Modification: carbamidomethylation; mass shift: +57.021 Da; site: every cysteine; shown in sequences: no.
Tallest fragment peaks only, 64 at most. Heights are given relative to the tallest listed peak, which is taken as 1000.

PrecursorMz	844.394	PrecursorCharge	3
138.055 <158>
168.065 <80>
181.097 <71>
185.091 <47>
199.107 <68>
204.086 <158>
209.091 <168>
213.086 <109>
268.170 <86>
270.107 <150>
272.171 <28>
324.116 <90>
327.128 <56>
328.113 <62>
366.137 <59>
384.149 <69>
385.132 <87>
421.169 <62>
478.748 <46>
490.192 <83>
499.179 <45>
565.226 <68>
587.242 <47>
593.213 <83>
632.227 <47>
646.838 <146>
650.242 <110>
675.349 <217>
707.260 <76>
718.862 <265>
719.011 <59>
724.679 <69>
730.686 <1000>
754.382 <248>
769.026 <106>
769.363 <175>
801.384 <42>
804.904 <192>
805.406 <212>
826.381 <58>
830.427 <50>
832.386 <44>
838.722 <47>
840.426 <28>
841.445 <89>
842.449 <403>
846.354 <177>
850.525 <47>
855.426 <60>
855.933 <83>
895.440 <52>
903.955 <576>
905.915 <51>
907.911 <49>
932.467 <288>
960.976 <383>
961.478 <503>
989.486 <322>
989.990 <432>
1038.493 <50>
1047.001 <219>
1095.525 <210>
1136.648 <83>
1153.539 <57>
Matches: {"EPDPN[Deamidated]GGGPTTASGPPAAAEEAQRPR": 0.99}
Calculated mass: 2530.1684 Da
Share of listed intensity explained: 77%
Cleavages seen: 16 of 25
Fragment matches:
* 272.171 = y2
* 478.748 = y8^2
* 646.838 = y12^2
* 675.349 = y13^2
* 718.862 = y14^2
* 754.382 = y15^2
* 804.904 = y16^2
* 855.426 = y17^2
* 903.955 = y18^2
* 932.467 = y19^2
* 960.976 = y20^2
* 989.486 = y21^2
* 1047.001 = y22^2
* 1095.525 = y23^2
* 730.686 = y23^3
* 769.026 = y24^3
* 801.384 = y25^3
* 895.440 = y18-17^2
* 1038.493 = y22-17^2
* 209.091 = b2-18
* 324.116 = b3-18
* 421.169 = b4-18
* 593.213 = b6-18
* 650.242 = b7-18
* 707.260 = b8-18
* 199.107 = a2
* 838.722 = p-17^3
* 185.091 = int(PD-28)
* 213.086 = int(PD)
* 270.107 = int(PN[Deamidated]G)
* 327.128 = int(PN[Deamidated]GG)
* 328.113 = int(DPN[Deamidated])
* 384.149 = int(PN[Deamidated]GGG)
* 385.132 = int(DPN[Deamidated]G)
* 769.363 = y24^3 iso1
* 805.406 = y16^2 iso1
* 855.933 = y17^2 iso1
* 961.478 = y20^2 iso1
* 989.990 = y21^2 iso1

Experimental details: The sample was sourced from Homo sapiens. Conditions of this sample: extract: whole proteome; method: triplex SILAC (light/medium/heavy), basic reversed-phase fractionation, Q Exactive; silac mix: light lenalidomide 1 uM, medium lenalidomide 10 uM, heavy DMSO; fraction: 07. Digest: trypsin. Tandem mass spectra were obtained by HCD.